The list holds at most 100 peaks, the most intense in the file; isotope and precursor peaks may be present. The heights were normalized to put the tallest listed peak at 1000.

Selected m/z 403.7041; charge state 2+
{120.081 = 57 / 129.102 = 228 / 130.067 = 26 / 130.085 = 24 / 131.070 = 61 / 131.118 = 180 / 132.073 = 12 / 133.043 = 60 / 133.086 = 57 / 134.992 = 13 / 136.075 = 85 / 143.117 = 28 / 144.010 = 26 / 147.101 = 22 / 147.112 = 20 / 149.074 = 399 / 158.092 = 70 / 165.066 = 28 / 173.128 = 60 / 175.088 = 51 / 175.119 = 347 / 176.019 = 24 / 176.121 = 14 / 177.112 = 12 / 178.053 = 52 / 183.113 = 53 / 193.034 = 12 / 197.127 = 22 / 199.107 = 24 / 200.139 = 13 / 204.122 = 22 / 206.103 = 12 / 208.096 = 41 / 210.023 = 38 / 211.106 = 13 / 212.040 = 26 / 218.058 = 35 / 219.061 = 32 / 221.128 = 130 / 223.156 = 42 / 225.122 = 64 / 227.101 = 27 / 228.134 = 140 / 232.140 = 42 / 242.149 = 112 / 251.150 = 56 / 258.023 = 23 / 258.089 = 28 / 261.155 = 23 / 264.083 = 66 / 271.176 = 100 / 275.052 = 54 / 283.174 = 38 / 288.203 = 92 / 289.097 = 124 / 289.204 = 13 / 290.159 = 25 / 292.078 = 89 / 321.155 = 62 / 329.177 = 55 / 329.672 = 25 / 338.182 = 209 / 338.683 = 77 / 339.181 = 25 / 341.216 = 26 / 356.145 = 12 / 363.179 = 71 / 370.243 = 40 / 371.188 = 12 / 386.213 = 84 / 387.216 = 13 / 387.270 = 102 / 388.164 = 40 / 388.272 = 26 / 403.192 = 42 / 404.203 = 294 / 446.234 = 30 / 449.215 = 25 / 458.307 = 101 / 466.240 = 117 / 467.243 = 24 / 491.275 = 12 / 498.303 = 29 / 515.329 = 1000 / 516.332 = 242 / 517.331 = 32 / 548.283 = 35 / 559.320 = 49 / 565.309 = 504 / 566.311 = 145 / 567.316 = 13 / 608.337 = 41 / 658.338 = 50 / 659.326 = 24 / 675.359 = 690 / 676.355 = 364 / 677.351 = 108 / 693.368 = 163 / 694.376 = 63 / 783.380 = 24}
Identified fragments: immonium C(cam) = 133.043, y1-NH3 = 158.092, y1 = 175.119, y1 isotope = 176.121, int(GAV) = 228.134, a2 = 264.083, y2-NH3 = 271.176, y2 = 288.203, int(C(cam)GA) = 289.097, y2 isotope = 289.204, b2 = 292.078, y6-NH3 2+ = 329.672, y6 2+ = 338.182, y6 2+ isotope = 338.683, y6 2+ 2nd isotope = 339.181, int(GAVL) = 341.216, y3-NH3 = 370.243, y3 = 387.270, int(C(cam)GAV) = 388.164, y3 isotope = 388.272, y4 = 458.307, y5-NH3 = 498.303, y5 = 515.329, y5 isotope = 516.332, y5 2nd isotope = 517.331, y6-NH3 = 658.338, y6 = 675.359
Candidates:
  MC(cam)GAVLR (near certain, 99%)
Molecular formula: C32H59N11O9S2 | Explained intensity: 44% | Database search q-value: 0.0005 | From protein: Ras-associating and dilute domain-containing protein (Radil, Q69Z89) | Precursor neutral mass: 805.394 Da | Order not fixed by the main ion series: none

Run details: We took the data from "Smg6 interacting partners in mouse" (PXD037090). The material is from Mus musculus. The digesting enzyme was trypsin. The peptide ions were fragmented by HCD; the mass spectrometer was LTQ Orbitrap Elite.